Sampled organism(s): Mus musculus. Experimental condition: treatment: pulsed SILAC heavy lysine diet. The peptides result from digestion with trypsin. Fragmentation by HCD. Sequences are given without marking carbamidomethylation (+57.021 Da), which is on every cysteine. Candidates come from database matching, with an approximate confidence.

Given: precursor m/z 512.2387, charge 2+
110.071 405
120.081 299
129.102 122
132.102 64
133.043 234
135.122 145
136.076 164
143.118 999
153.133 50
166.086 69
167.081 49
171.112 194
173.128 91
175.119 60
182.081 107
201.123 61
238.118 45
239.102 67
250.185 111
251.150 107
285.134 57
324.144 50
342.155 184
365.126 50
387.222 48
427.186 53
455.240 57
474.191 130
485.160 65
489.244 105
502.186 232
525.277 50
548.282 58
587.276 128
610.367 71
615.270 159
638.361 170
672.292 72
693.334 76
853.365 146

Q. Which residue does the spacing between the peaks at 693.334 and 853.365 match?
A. Gap 160.031: cysteine (C) with carbamidomethylation, residue mass 160.031.

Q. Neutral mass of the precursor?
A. 1022.463 Da, where the mass equals 2 times (m/z − 1.00728).

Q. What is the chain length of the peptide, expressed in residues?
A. Residues: 9.

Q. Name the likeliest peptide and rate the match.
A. AVCGFHLGY
ID confidence: near certain, 99%

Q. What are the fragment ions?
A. 110.071 [H immonium], 120.081 [F immonium], 133.043 [C(cam) immonium], 136.076 [Y immonium], 143.118 [a2], 171.112 [b2], 182.081 [y1], 239.102 [y2], 251.150 [int. HL], 285.134 [int. FH], 342.155 [int. GFH], 365.126 [int. CGF], 427.186 [y7^2], 455.240 [int. GFHL], 489.244 [y4], 502.186 [int. CGFH], 672.292 [b6], 693.334 [y6], 853.365 [y7]

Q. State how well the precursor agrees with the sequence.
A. theoretical_mz=512.2395; error=-1.5 ppm.

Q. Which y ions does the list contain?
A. y1, y2, y4, y6 and y7.

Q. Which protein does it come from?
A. Synaptic vesicle membrane protein VAT-1 homolog (Vat1, Q62465), residues 335 to 343.